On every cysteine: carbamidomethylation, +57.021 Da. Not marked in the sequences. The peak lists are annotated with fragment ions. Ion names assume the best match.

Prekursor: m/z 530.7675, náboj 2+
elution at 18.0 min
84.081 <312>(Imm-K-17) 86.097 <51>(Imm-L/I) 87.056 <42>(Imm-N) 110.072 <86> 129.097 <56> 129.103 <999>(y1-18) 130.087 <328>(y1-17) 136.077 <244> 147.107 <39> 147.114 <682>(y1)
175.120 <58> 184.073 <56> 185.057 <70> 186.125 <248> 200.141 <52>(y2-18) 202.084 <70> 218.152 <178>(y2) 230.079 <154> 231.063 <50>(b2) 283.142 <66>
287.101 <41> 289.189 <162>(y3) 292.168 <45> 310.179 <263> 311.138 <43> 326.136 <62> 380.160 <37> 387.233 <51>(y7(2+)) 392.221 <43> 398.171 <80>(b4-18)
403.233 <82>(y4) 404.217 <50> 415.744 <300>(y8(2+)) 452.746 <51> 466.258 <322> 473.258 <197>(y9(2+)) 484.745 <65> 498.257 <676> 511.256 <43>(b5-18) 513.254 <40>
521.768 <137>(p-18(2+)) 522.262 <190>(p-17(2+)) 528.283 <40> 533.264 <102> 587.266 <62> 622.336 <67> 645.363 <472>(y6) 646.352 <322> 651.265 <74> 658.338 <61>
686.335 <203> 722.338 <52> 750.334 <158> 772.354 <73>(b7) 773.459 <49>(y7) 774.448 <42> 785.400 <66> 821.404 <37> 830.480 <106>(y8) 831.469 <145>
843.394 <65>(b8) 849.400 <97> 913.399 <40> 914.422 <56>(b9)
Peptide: N(deam)DGKIENAAK
How sure: 0.70
Next best: NDGKIEN(deam)AAK (prob. 0.25)
These differ only in where the modification sits.
Measured neutral mass: 1059.520 Da

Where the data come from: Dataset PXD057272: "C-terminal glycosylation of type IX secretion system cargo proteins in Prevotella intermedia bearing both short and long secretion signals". The sample material stems from Prevotella intermedia ATCC 25611 = DSM 20706. Recorded for this sample: strain: ATCC 25611; medium: brain-heart infusion and tryptic soy broth with hemin, vitamin K and cysteine; time: 24 h growth. Digestion enzyme: trypsin. Instrument: Orbitrap Fusion Lumos.